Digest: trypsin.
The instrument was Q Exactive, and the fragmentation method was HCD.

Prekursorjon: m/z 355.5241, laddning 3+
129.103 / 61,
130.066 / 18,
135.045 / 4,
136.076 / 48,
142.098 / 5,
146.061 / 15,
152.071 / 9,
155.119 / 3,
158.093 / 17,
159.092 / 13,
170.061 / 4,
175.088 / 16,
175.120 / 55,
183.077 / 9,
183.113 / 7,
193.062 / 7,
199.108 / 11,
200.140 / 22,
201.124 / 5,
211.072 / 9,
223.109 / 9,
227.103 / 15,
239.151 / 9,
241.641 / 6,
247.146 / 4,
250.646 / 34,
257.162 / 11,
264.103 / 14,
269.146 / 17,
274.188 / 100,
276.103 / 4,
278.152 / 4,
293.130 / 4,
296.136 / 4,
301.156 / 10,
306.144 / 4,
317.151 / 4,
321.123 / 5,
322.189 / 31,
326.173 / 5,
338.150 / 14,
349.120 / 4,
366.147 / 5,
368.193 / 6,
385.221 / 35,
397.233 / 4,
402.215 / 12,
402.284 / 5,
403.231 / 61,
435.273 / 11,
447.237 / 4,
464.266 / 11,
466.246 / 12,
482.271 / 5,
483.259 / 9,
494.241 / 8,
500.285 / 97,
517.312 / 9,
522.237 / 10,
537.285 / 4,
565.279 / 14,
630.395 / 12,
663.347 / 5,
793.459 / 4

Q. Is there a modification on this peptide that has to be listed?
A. Yes. The peptide carries the following: oxidation on W3.

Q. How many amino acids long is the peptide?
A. Length: 8 residues.

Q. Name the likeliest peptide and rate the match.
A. AKW[Oxidation]YPEVR
Estimated confidence: probable, 90%

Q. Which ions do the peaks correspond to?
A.
175.12,y1
274.19,y2
403.23,y3
500.29,y4
250.65,y4^2
663.35,y5
200.14,b2
402.22,b3
565.28,b4
158.09,y1-NH3
257.16,y2-NH3
385.22,y3-H2O
482.27,y4-H2O
483.26,y4-NH3
241.64,y4-H2O^2
183.11,b2-NH3
537.29,a4
199.11,internal PE-CO
227.10,internal PE
326.17,internal PEV
338.15,internal W[Oxidation]Y-CO
366.15,internal W[Oxidation]Y
494.24,internal KW[Oxidation]Y
136.08,immonium Y
159.09,immonium W

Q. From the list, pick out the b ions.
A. b2, b3 and b4.